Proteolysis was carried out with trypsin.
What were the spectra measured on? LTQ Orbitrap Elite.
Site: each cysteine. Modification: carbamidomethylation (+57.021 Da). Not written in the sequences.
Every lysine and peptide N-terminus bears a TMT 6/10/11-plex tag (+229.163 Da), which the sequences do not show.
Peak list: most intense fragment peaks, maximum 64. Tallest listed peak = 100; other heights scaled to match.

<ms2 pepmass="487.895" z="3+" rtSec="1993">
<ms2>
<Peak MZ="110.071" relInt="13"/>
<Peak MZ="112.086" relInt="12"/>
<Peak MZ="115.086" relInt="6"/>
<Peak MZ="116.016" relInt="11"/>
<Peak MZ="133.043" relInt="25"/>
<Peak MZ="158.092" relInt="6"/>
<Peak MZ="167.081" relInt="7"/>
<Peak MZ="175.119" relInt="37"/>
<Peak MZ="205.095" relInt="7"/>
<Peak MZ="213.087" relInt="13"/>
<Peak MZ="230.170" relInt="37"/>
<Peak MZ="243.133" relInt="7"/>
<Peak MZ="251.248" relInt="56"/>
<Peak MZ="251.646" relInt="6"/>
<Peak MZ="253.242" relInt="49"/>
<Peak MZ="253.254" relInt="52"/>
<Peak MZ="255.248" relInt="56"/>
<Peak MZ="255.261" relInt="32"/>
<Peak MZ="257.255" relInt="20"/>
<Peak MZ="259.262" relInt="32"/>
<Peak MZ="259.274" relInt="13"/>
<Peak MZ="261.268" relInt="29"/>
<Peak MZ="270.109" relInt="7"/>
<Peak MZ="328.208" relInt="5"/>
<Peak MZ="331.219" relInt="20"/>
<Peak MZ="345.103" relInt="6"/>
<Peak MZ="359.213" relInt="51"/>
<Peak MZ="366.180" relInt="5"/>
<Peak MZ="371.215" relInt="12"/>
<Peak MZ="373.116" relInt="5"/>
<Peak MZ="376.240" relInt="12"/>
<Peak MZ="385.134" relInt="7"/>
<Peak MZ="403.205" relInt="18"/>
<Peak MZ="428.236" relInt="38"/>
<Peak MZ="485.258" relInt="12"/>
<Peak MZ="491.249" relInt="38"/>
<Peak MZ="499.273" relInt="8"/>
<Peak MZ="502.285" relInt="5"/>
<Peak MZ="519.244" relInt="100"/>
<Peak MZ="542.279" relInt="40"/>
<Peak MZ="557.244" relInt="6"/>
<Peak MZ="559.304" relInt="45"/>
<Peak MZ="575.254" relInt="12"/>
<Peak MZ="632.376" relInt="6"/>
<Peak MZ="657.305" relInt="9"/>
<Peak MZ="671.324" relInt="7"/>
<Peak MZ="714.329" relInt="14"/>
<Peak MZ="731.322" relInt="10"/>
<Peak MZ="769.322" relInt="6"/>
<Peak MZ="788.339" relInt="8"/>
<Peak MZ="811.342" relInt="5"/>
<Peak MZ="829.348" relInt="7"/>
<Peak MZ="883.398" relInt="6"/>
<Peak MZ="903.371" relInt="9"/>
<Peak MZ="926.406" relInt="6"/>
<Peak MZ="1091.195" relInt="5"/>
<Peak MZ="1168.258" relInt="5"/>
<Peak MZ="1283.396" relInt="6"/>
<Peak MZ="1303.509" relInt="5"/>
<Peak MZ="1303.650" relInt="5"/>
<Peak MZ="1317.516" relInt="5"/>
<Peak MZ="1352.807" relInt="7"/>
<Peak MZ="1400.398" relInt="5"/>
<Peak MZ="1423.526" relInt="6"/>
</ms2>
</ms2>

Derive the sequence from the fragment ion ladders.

The precursor ion at m/z 487.895 carries charge 3+, so its neutral mass is 1460.663 Da.

y series, reading in from the C-terminus, initial value water plus a proton (19.018):
y1 175.119: +156.101 = R
y2 331.219: +156.100 = R
y ion 502.285: +171.066 = a gap consistent with G + N
y ion 559.304: +57.019 = G
Remainder from the last y ion to MH+: 902.37 = residues left unassigned

Series: b; read from: N-terminus; start: a proton (1.007):
b1 359.213: +358.206 = E with the terminal +229.16
b2 519.244: +160.031 = C(+57.02)
b4 731.322: +212.078 = a gap consistent with D + P
b5 788.339: +57.017 = G
b6 903.371: +115.032 = D

These steps get as far as EC(212.078 Da)GDG(171.066 Da)RR, leaving the gaps open.

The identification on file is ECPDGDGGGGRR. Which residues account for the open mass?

Gap 212.078 -> PD (212.080)
Gap 171.066 -> GGG (171.064)
Calculated mass 1460.663 Da; observed 1460.663 Da.

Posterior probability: 99%
Matched peaks: 112.086 -> immonium R-NH3; 133.043 -> immonium C(cam); 158.092 -> y1-NH3; 175.119 -> y1; 213.087 -> PD internal; 230.170 -> cleaved tag; 243.133 -> y5-NH3^2+; 251.646 -> y5^2+; 270.109 -> PDG internal; 331.219 -> y2; 345.103 -> DGDG internal; 359.213 -> b1; 366.180 -> y8^2+; 371.215 -> y3-NH3; 373.116 -> CPD internal; 385.134 -> PDGD internal; 428.236 -> y4-NH3; 485.258 -> y5-NH3; 491.249 -> a2; 502.285 -> y5; 519.244 -> b2; 542.279 -> y6-NH3; 559.304 -> y6; 657.305 -> y7-NH3; 714.329 -> y8-NH3; 731.322 -> b4; 788.339 -> b5; 829.348 -> y9-NH3; 903.371 -> b6; 926.406 -> y10-NH3